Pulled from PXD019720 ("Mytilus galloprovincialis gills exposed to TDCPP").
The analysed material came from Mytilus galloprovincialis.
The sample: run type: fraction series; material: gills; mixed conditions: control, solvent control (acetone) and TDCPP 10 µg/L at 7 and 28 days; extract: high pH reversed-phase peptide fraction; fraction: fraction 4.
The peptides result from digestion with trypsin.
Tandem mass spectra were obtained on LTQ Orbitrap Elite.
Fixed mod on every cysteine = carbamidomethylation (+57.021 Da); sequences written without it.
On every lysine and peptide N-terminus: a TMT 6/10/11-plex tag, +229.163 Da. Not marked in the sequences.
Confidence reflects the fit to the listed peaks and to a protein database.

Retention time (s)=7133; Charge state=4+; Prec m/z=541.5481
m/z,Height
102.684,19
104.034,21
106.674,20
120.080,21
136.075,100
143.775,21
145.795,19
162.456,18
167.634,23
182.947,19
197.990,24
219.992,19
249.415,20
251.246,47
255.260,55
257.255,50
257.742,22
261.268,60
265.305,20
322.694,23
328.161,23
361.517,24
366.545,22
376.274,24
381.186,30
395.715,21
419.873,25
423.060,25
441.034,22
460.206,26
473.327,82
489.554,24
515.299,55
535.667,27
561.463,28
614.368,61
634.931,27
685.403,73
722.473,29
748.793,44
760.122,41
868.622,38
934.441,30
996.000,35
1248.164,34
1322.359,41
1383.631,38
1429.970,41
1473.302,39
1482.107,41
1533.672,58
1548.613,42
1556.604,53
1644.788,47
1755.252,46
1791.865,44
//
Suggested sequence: GVEVAVTTPGDGTNYPK
Conf.: 90%
Competing matches: none found
Chemical formula: C90[13C]8H157N21[15N]2O31 | Bonds covered: 5 of 16 | Species: Mytilus galloprovincialis | Measured neutral mass: 2162.163 Da | Residues whose order the peaks leave open: G1-E3, V6-Y15
Fragment assignments:
| m/z | ion |
|---|---|
| 136.075 | imm. Y |
| 473.327 | y2 |
| 685.403 | b5 |
| 614.368 | b4 |
| 515.299 | b3 |
| 376.274 | y1 |